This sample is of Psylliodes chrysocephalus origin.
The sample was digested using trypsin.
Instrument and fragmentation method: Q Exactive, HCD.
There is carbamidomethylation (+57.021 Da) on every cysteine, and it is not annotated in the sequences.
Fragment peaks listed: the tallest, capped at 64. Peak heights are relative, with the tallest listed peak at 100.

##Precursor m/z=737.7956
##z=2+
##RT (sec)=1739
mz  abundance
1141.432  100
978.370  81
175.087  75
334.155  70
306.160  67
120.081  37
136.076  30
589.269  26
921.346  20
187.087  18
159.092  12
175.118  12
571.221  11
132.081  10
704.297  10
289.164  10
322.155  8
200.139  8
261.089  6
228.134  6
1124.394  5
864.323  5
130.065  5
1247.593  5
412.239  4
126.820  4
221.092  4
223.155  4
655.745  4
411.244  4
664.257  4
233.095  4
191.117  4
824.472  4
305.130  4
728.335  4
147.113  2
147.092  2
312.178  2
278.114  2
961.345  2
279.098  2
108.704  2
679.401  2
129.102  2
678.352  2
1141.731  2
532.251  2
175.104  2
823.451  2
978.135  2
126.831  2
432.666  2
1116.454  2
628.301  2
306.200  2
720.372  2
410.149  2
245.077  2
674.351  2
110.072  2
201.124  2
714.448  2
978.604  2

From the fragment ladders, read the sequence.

Given a precursor m/z of 737.7956 and a charge of 2+, the neutral mass equals 1473.577 Da.

Reading the y ions from the C-terminus, with water plus a proton (19.018) as the start:
y1 175.118: +156.100 = R
y2 289.164: +114.046 = N
y4 532.251: +243.087 = a gap that could be D + Q, or E + N, or G + W
y5 589.269: +57.018 = G
y6 704.297: +115.028 = D
y7 864.323: +160.026 = C(+57.02)
y8 921.346: +57.023 = G
y9 978.370: +57.024 = G
y10 1141.432: +163.062 = Y
Interval from the last y ion to the full peptide (MH+): 333.15 = a gap that could be F + W

Combined: <333.15>YGGCDG<243.087>NR. These steps give only the mass of each gap.

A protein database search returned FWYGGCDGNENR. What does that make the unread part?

- FW: calculated 333.148, observed 333.15
- NE: calculated 243.086, observed 243.087
Total: 1473.573 Da calculated, 1473.577 Da from the precursor.

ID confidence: very strong
Annotated peaks:
120.081,imm(F)
136.076,imm(Y)
159.092,imm(W)
175.118,y1
221.092,internal-YG
278.114,internal-YGG
289.164,y2
306.160,a2
334.155,b2
432.666,y7++
532.251,y4
571.221,y10++
589.269,y5
655.745,y11-NH3++
664.257,y11++
704.297,y6
864.323,y7
921.346,y8
961.345,y9-NH3
978.370,y9
1124.394,y10-NH3
1141.432,y10